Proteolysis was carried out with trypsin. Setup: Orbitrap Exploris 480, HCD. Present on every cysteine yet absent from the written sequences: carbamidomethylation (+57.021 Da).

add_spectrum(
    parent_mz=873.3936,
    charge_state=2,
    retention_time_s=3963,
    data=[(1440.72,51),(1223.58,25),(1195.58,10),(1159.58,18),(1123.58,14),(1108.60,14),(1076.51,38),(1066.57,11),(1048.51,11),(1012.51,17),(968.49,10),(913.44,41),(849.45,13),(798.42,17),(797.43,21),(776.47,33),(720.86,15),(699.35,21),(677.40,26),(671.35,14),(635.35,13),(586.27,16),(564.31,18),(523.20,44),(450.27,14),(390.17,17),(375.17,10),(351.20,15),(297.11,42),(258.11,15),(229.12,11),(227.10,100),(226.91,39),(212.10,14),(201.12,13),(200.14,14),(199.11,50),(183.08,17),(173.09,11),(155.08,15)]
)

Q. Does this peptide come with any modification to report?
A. Yes, the peptide has oxidation on M2.

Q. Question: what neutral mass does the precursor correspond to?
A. It comes to 1744.773 Da, via (m/z − 1.00728) × 2.

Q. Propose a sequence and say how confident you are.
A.
  IM(+15.99)TSHLVDYFPEYD (85%)
  IMTSH(+15.99)LVDYFPEYD (10%)
The doubt is over which residue is modified.

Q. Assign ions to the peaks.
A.
- 297.11: y2+
- 523.20: y4+
- 586.27: b5+
- 699.35: b6+
- 798.42: b7+
- 913.44: b8+
- 1076.51: b9+
- 1223.58: b10+
- 635.35: b6-CH4SO+
- 849.45: b8-CH4SO+
- 1012.51: b9-CH4SO+
- 1159.58: b10-CH4SO+
- 671.35: a6+
- 1048.51: a9+
- 1195.58: a10+
- 390.17: int PEY

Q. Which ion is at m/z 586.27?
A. The ion at m/z 586.27 is b5+, corresponding to the first 5 residues (IMTSH), charge 1+.

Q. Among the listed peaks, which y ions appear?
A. y2 and y4.